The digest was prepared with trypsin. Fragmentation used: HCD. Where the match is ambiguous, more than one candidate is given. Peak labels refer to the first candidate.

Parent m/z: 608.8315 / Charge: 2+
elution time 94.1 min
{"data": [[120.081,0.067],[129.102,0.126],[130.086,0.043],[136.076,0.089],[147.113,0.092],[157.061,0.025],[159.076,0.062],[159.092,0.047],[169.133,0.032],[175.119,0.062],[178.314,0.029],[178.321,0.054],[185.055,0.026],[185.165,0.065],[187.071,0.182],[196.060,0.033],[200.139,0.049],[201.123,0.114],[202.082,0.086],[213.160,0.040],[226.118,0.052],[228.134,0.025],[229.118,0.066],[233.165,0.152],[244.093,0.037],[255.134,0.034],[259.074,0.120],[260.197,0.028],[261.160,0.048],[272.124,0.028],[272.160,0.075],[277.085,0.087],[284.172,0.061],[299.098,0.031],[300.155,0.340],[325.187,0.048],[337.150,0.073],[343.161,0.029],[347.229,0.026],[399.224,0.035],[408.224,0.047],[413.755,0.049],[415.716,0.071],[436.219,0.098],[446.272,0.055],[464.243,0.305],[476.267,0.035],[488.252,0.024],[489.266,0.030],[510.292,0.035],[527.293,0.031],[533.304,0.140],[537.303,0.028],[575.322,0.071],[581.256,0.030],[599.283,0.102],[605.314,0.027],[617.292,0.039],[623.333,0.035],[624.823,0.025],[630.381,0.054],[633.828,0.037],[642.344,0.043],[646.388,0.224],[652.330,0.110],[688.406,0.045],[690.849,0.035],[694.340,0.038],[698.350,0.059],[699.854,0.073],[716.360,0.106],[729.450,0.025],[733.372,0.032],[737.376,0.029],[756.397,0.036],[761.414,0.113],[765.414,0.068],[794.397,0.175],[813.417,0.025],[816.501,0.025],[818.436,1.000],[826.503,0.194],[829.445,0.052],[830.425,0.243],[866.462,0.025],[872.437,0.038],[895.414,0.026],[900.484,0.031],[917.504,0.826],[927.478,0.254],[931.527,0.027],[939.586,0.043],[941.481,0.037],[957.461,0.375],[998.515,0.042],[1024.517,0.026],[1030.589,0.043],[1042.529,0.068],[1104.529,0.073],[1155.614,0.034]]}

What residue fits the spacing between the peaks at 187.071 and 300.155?
Gap 113.084: leucine or isoleucine (L/I), residue mass 113.084.

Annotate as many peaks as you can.
175.119 y1, 446.272 y4, 533.304 y5, 646.388 y6, 761.414 y7, 818.436 y8, 917.504 y9, 1030.589 y10, 187.071 b2, 300.155 b3, 399.224 b4, 900.484 y9-17, 159.076 a2, 272.160 a3, 272.124 int(VGD)

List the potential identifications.
DAIVGDLSGLTR, probability 0.99

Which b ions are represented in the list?
b2, b3 and b4.

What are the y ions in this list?
y1, y4, y5, y6, y7, y8, y9 and y10.